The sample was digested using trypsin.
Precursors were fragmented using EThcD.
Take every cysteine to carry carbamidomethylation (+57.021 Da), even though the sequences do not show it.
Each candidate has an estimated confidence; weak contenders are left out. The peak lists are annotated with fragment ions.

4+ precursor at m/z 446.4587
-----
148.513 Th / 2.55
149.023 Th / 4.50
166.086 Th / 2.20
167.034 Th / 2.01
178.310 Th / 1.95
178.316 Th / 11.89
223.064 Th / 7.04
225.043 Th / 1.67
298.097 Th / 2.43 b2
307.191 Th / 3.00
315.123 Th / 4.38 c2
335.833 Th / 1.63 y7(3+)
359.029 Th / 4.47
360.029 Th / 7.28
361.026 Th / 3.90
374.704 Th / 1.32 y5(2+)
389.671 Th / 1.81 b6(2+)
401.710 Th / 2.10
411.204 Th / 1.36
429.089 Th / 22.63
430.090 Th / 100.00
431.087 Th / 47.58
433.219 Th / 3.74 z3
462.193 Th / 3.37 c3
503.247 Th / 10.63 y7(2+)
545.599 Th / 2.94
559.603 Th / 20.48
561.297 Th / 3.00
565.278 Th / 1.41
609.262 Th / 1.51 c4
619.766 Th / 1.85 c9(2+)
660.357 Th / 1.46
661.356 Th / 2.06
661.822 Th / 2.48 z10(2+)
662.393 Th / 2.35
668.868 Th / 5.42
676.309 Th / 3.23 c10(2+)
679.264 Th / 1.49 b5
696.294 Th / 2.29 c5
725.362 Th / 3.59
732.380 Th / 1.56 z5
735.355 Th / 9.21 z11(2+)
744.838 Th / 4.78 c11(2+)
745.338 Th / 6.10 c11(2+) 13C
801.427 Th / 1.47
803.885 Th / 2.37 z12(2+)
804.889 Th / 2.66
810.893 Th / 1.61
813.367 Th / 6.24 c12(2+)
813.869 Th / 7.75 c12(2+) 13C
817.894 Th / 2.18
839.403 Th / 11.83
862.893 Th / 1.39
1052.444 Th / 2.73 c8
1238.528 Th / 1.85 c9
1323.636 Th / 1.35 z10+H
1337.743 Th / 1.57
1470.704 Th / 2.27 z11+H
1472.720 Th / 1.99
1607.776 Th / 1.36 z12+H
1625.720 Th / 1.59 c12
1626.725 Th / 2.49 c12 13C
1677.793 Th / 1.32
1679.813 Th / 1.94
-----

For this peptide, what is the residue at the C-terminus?
R (arginine).

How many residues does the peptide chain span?
The peptide is 13 residues long.

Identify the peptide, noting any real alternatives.
CHFFSVPCWLHHR, 0.99

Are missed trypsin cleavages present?
It has none.

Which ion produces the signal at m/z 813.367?
What appears at m/z 813.367 is c12(2+), namely the first 12 residues (CHFFSVPCWLHH), charge 2+.